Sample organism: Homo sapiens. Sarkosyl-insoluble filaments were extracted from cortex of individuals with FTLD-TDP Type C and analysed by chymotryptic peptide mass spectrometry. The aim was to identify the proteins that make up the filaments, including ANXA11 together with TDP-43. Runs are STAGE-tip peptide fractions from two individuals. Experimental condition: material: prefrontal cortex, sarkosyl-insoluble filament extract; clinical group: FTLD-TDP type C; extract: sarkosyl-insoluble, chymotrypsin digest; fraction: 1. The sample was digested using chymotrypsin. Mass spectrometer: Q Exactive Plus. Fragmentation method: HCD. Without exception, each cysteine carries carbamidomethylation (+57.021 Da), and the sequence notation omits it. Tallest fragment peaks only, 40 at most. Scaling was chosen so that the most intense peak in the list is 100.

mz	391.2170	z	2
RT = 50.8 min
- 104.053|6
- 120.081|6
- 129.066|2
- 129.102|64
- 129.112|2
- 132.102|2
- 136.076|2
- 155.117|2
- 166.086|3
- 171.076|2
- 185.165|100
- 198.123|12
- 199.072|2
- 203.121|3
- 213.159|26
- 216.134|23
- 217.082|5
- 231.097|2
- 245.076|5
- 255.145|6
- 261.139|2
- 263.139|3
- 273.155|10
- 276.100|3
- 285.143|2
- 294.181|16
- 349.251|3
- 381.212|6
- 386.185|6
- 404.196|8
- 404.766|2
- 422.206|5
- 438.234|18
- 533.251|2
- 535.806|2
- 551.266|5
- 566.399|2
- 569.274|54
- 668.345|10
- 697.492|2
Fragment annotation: 166.086 (y1 +F), 294.181 (y2 +K), 381.212 (y3 +S), 438.234 (y4 +G), 569.274 (y5 +M), 285.143 (y5^2+), 668.345 (y6 +V), 213.159 (b2 +LV), 551.266 (y5-H2O), 185.165 (a2), 198.123 (int. SK-H2O), 216.134 (int. SK), 255.145 (int. GSK-H2O), 273.155 (int. GSK), 276.100 (int. MGS), 404.196 (int. MGSK), 104.053 (imm(M)), 120.081 (imm(F))
Proposed peptide: LVMGSKF
Probability correct: 99%
Modifications: none
Formula: C36H60N8O9S
Observed mass: 780.419 Da
Residues the ladder does not order: none